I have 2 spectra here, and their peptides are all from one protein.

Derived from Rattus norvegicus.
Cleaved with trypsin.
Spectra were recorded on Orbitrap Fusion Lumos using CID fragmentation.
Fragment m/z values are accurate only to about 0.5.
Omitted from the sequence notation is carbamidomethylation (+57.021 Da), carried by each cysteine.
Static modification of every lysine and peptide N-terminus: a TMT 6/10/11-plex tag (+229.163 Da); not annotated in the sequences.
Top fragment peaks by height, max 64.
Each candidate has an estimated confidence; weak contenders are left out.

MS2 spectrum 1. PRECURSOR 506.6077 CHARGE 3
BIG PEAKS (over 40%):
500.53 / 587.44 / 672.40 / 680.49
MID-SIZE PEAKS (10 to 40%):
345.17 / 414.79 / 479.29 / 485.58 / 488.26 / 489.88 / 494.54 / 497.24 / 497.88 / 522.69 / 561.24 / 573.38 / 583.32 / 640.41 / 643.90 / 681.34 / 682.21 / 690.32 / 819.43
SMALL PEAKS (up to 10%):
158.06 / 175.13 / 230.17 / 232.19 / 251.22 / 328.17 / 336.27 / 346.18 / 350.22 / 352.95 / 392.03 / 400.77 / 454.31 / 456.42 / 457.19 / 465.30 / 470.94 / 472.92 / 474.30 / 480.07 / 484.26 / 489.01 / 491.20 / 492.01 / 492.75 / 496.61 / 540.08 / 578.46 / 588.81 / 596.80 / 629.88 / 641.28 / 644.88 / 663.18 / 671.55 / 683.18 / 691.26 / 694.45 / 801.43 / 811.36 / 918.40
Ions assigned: 175.13 -> y1 +R, 232.19 -> y2 +G, 474.30 -> y4 +EL, 561.24 -> y5 +S, 690.32 -> y6 +E, 819.43 -> y7 +E, 918.40 -> y8 +V, 251.22 -> b2(2+) +DR, 350.22 -> b4(2+) +VV, 414.79 -> b5(2+) +E, 479.29 -> b6(2+) +E, 522.69 -> b7(2+) +S, 643.90 -> b9(2+) +EL, 672.40 -> b10(2+) +G, 158.06 -> y1-17, 328.17 -> y3-17, 484.26 -> b2-17, 583.32 -> b3-17, 345.17 -> y3 or b1, 578.46 -> b8-18(2+) or y10-18(2+), 587.44 -> y10(2+) or b8(2+), 500.53 -> p-18(3+), 691.26 -> y6+i
Best match: DRVVEESELGR
Confidence in the match: firm, 99%

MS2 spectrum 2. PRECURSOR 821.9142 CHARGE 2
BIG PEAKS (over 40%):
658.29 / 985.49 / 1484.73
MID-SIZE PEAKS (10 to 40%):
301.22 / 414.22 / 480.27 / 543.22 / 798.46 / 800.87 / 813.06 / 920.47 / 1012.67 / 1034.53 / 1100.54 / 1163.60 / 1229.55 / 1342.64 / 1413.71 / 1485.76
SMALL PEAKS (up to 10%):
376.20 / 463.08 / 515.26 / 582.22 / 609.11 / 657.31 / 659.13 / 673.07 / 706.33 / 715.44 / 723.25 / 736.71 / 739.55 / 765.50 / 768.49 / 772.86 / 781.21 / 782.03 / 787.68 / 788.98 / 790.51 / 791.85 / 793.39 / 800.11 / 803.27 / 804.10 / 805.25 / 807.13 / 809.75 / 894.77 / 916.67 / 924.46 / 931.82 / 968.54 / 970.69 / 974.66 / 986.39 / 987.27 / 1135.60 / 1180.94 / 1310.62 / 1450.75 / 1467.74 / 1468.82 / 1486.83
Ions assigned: 480.27 -> y4, 723.25 -> y6 +NE, 985.49 -> y8 +YV, 1100.54 -> y9 +D, 1229.55 -> y10 +E, 1342.64 -> y11 +I, 301.22 -> b1 +A, 414.22 -> b2 +I, 543.22 -> b3 +E, 658.29 -> b4 +D, 920.47 -> b6 +YV, 1034.53 -> b7 +N, 1163.60 -> b8 +E, 1310.62 -> b9 +F, 706.33 -> y6-17, 968.54 -> y8-17, 803.27 -> b5-18, 1450.75 -> b11-18, 515.26 -> a3, 793.39 -> a5, 1135.60 -> a8, 813.06 -> p-18(2+), 659.13 -> b4+i, 986.39 -> y8+i
Best match: AIEDYVNEFSAR
Confidence in the match: firm, 99%

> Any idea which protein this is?
Complement component C9 (C9, Q62930).

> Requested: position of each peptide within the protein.
DRVVEESELGR (142-152), AIEDYVNEFSAR (506-517).

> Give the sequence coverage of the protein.
They cover 4% of the protein, 23 of its 554 residues.